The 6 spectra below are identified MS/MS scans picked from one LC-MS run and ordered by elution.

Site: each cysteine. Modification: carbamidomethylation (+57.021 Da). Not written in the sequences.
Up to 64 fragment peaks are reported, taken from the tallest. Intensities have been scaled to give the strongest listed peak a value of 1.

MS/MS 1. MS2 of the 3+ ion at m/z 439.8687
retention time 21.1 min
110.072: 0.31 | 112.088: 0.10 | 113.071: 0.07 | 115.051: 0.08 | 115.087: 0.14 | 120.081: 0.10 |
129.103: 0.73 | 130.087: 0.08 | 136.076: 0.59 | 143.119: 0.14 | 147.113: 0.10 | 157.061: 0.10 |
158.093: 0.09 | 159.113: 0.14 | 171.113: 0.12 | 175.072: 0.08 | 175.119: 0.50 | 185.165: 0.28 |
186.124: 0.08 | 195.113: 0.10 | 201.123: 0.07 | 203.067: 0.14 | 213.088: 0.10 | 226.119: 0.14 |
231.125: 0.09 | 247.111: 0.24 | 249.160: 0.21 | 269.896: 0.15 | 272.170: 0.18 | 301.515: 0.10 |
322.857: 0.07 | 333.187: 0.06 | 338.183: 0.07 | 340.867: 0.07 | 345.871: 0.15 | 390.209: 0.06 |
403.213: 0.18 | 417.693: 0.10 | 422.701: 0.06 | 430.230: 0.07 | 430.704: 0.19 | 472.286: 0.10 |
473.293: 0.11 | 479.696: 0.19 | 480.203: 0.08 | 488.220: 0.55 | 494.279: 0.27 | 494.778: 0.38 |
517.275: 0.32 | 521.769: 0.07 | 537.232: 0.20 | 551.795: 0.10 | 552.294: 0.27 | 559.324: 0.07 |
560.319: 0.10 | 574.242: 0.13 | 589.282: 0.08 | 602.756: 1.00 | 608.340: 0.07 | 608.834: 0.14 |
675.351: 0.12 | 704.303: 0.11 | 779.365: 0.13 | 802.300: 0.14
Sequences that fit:
1. IGGDDRDADRPM (firm, 99%)
Intensity explained: 25%; Bond coverage: 8 of 11; Neutral mass: 1316.584 Da; Stretches of unproven order: G3-D4, A8-D9, P11-M12
Ion assignments:
ion	m/z
immonium R-NH3	112.088
a2	143.119
b2	171.113
y2	247.111
y3	403.213
y7^2	430.704
y8^2	488.220
y10^2	574.242
y5	589.282
y11^2	602.756
y6	704.303

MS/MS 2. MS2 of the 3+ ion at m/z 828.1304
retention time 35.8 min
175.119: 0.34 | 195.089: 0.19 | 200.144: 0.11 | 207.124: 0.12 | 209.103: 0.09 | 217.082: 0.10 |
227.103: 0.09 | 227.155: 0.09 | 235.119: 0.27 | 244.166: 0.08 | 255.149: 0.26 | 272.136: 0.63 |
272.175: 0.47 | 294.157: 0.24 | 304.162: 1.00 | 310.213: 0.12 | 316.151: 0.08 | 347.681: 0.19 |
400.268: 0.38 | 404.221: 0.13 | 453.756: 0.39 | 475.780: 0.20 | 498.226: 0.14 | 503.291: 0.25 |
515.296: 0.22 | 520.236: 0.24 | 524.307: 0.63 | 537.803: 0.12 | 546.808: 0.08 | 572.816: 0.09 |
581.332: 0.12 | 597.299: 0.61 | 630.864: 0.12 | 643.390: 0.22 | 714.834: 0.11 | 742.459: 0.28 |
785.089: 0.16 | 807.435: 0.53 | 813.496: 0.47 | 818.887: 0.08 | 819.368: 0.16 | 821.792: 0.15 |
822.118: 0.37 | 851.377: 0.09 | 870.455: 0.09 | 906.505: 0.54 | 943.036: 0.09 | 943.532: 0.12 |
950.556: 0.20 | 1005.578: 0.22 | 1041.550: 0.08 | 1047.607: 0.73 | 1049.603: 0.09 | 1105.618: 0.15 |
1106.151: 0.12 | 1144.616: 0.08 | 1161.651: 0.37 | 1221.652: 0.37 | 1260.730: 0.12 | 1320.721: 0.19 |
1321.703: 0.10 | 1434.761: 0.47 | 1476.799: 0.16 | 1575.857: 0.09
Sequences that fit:
1. RDPEVPLVVSEVNPHAVKDRPK as its M+1 isotope (firm, 99%)
Intensity explained: 75%; Bond coverage: 18 of 21; Neutral mass: 2481.369 Da (M+1 peak); Stretches of unproven order: R1-D2, P3-E4, P21-K22
Ion assignments:
ion	m/z
PH-CO internal	207.124
HA internal	209.103
SE internal	217.082
PE internal	227.103
PH internal	235.119
y2	244.166
b2	272.136
VPL internal	310.213
VSE internal	316.151
b6^2	347.681
y3	400.268
b7^2	404.221
b8^2	453.756
y8^2	475.780
b4	498.226
b9^2	503.291
y4	515.296
y9^2	524.307
b10-H2O^2	537.803
b10^2	546.808
y10-NH3^2	572.816
y10^2	581.332
b5	597.299
y11^2	630.864
y5	643.390
y6	742.459
b7	807.435
y7	813.496
precursor-H2O^3	821.792
precursor-NH3^3	822.118
b16^2	870.455
b8	906.505
y17^2	943.036
y17^2 isotope	943.532
y8	950.556
b9	1005.578
b19^2	1041.550
y9	1047.607
y20^2	1105.618
y10-NH3	1144.616
y10	1161.651
b11	1221.652
y11	1260.730
b12	1320.721
b13	1434.761
y13	1476.799
y14	1575.857

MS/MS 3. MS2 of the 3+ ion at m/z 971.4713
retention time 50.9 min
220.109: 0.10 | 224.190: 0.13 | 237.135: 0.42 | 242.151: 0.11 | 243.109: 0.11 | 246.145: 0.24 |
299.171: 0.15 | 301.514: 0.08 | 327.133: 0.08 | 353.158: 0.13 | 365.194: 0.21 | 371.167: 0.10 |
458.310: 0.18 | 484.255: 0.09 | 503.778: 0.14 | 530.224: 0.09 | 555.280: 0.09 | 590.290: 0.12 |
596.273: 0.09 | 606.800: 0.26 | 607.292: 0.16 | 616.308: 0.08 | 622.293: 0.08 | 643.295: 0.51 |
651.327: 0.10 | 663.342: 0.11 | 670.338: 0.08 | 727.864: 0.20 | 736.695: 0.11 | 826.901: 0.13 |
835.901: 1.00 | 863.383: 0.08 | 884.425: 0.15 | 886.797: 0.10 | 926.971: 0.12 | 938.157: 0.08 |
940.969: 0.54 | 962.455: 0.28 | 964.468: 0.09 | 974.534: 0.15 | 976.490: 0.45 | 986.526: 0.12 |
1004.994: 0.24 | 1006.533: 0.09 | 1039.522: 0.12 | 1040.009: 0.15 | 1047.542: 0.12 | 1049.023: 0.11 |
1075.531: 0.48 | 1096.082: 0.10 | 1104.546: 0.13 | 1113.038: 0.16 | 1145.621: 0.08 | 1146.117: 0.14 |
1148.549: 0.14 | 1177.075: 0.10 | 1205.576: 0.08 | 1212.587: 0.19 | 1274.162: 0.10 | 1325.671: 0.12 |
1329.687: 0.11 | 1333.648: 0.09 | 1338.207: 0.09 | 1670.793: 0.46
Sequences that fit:
1. RHAYDYGVIHLETDPLAGSEAGGAGGALGG as its M+1 isotope (firm, 99%)
Intensity explained: 63%; Bond coverage: 17 of 29; Neutral mass: 2911.392 Da (M+1 peak); Stretches of unproven order: R1-D5, Y6-G7, T13-D14, S19-E20, A24-A27, L28-G30
Ion assignments:
ion	m/z
LAG internal	242.151
GGAG internal	243.109
y3	246.145
y4-H2O	299.171
PLAGSE internal	555.280
b10^2	606.800
y9	616.308
b5	643.295
b11^2	663.342
b12^2	727.864
b14-H2O^2	826.901
b14^2	835.901
b7	863.383
b15^2	884.425
b16^2	940.969
b8	962.455
b17^2	976.490
b18^2	1004.994
b19-H2O^2	1039.522
b19-NH3^2	1040.009
a9	1047.542
b9	1075.531
b20^2	1113.038
b21^2	1148.549
b22^2	1177.075
b23^2	1205.576
b10	1212.587
b11	1325.671
b27^2	1333.648
b14	1670.793

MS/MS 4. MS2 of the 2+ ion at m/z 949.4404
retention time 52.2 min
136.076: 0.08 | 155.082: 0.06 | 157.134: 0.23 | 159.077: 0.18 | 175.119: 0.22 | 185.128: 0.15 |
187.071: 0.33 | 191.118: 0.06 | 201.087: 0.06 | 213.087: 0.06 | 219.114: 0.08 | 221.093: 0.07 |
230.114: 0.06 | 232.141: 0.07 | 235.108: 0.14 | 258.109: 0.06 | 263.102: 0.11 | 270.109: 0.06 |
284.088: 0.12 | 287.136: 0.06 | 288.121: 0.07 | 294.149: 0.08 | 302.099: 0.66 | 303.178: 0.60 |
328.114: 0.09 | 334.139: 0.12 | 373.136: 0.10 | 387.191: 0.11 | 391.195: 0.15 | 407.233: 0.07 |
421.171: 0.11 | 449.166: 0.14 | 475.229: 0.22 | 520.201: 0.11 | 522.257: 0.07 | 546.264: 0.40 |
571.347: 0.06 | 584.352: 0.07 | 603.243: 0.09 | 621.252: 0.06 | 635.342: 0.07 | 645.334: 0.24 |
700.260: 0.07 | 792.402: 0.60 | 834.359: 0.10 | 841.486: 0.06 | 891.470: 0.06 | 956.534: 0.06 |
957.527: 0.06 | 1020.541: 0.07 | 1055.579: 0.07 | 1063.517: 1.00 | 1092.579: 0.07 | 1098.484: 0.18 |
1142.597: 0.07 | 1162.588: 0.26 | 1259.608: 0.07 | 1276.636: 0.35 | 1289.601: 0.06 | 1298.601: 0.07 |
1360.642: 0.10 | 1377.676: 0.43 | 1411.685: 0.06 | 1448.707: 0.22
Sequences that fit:
1. DADFATNVDGVFVAGDAGR as its M+1 isotope (firm, 99%)
Intensity explained: 73%; Bond coverage: 15 of 18; Neutral mass: 1896.866 Da (M+1 peak); Stretches of unproven order: D1-A2, D9-G10, G15-D16
Ion assignments:
ion	m/z
a2	159.077
y1	175.119
b2	187.071
FA-CO internal	191.118
FA internal	219.114
y2	232.141
DF-CO internal	235.108
DF internal	263.102
b3-H2O	284.088
ATN internal	287.136
b3	302.099
y3	303.178
ADF internal	334.139
a4	421.171
b4	449.166
y5	475.229
b5	520.201
y6	546.264
b6-H2O	603.243
b6	621.252
y7	645.334
y8	792.402
b8	834.359
y9	891.470
y11	1063.517
y12	1162.588
y13-NH3	1259.608
y13	1276.636
y14-NH3	1360.642
y14	1377.676
y15	1448.707

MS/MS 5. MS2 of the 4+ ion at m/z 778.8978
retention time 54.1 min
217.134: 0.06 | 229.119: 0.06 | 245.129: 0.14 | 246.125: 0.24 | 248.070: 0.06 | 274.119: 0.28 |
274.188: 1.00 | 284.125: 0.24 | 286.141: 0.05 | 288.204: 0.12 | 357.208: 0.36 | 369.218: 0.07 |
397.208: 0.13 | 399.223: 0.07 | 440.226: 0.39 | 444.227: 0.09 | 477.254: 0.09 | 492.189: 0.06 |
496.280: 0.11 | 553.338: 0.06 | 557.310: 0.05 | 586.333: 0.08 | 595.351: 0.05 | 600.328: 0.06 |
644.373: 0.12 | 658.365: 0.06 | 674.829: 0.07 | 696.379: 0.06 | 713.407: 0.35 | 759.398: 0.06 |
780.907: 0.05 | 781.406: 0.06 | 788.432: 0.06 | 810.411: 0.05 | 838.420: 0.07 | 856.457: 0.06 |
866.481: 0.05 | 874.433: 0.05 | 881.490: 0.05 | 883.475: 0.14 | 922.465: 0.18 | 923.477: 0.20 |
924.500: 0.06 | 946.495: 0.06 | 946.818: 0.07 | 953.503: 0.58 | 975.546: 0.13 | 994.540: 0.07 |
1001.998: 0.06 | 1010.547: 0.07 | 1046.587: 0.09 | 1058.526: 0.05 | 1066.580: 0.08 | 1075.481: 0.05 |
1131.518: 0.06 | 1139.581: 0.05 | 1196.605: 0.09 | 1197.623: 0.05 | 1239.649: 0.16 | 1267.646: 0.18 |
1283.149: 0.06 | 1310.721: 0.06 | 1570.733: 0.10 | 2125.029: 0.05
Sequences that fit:
1. SWLGRPALEEGAPADLVVYEEDPRADVR as its M+2 isotope (good, 90%)
Intensity explained: 57%; Bond coverage: 12 of 27; Neutral mass: 3111.562 Da (M+2 peak); Stretches of unproven order: S1-W2, L3-G4, P6-E9, P13-A14, L16-V17, V18-D22, P23-D26, V27-R28
Ion assignments:
ion	m/z
DL internal	229.119
a2	246.125
b2	274.119
y2	274.188
PAD internal	284.125
ADV internal	286.141
y6^2	357.208
PADL internal	397.208
ADLV internal	399.223
DPRA internal	440.226
b4	444.227
PADLV internal	496.280
b5	600.328
y11^2	674.829
y6-NH3	696.379
y6	713.407
y13^2	780.907
y13^2 isotope	781.406
y14^2	838.420
y16^2	922.465
y26^3	946.495
b9	1010.547
b10	1139.581
b11	1196.605
a12	1239.649
b12	1267.646

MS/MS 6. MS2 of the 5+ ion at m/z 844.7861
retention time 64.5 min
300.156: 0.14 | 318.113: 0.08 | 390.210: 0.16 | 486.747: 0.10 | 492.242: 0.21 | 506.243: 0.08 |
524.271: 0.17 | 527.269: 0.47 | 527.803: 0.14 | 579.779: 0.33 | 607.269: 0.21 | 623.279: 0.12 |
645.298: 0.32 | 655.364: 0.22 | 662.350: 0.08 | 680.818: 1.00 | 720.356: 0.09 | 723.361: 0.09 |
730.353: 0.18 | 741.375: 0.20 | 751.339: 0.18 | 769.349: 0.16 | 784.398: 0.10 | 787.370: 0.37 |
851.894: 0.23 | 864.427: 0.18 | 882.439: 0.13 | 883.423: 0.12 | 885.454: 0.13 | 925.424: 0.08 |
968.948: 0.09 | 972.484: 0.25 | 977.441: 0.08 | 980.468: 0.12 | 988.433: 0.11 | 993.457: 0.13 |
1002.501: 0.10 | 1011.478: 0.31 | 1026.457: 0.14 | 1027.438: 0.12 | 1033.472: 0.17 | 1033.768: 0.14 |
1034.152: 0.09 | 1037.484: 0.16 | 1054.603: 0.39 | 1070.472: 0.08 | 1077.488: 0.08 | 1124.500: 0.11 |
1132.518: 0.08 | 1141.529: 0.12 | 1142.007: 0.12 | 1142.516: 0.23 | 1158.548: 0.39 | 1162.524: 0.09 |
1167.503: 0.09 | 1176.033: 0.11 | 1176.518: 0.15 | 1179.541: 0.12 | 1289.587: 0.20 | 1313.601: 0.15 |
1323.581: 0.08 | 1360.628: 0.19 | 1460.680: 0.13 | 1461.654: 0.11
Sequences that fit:
1. EGYKYGAIEMLDAMAHDGLTDSFENVAMGESTEKHNTR as its M+2 isotope (firm, 99%)
Intensity explained: 65%; Bond coverage: 21 of 37; Neutral mass: 4218.894 Da (M+2 peak); Stretches of unproven order: E1-A7, D12-L19, G29-E30, N36-R38
Ion assignments:
ion	m/z
LDA internal	300.156
DAM internal	318.113
y3	390.210
y8^2	486.747
b9^2	506.243
y4	527.269
y10^2	579.779
b5-H2O	623.279
y11^2	645.298
y5	655.364
y12^2	680.818
y13^2	730.353
b7-H2O	751.339
b7	769.349
y6	784.398
y14^2	787.370
y15^2	851.894
b8-H2O	864.427
b8	882.439
y7	885.454
y16^2	925.424
y17^2	968.948
y8	972.484
y27^3	988.433
b9-H2O	993.457
b9	1011.478
y18^2	1026.457
b19^2	1033.472
b10-H2O	1124.500
b10	1142.516
y10	1158.548
b22-NH3^2	1176.518
y11	1289.587
y12	1360.628

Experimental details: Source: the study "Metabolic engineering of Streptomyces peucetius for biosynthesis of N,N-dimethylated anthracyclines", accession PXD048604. Origin (species): Streptomyces peucetius subsp. caesius. Proteolytic enzyme: trypsin. These are HCD spectra acquired on Q Exactive HF.